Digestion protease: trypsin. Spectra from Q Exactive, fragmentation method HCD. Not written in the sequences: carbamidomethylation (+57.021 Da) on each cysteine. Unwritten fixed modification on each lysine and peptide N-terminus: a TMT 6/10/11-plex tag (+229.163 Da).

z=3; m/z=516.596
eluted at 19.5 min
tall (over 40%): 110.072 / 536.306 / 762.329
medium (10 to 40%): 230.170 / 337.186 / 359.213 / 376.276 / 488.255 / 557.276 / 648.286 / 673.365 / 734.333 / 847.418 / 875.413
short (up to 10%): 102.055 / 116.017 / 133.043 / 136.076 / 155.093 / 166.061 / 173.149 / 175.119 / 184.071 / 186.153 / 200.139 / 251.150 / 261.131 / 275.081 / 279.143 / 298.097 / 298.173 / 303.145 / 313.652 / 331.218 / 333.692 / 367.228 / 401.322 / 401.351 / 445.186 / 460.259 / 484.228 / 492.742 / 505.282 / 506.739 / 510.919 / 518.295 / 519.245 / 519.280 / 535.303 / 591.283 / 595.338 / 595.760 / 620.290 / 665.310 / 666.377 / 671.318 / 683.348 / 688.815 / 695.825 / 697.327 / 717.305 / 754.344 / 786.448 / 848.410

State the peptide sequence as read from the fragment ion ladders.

Converting the precursor at m/z 516.596 (3+) to neutral mass gives 1546.766 Da.

Reading from the C-terminal end, the y series starts at water plus a proton (19.018):
y1 376.276: +357.258 = K(+229.16)
y2 536.306: +160.030 = C(+57.02)
y3 673.365: +137.059 = H
y4 786.448: +113.083 = L/I
The whole peptide (MH+) lies 761.33 above the last y ion, matching residues left unassigned

Starting from a proton (1.007), the b series reads from the N-terminus:
b1 359.213: +358.206 = E with the terminal +229.16
b2 488.255: +129.042 = E
b3 648.286: +160.031 = C(+57.02)
b4 762.329: +114.043 = N
b5 875.413: +113.084 = L/I
Final b -> MH+ less water: 654.35 = residues left unassigned

We match the spectrum to EECNIHCK, calculated mass 1546.764 Da. The steps do not tell L from I, so the letters chosen there are not shown by the ladders.

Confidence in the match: 99%
Matched peaks: immonium H 110.072 | y2 536.306 | b4 762.329 | y3 673.365 | y1 376.276 | tag ion 230.170 | b3 648.286 | y3^2+ 337.186 | b2 488.255 | a4 734.333 | b5 875.413 | a5 847.418 | b1 359.213 | a3 620.290 | immonium C(cam) 133.043 | int. HC 298.097 | a2 460.259 | b6^2+ 506.739 | parent-17^3+ 510.919 | int. CN 275.081 | a1 331.218 | y2-18 518.295 | y2-17 519.280 | int. IH 251.150 | y4 786.448 | immonium E 102.055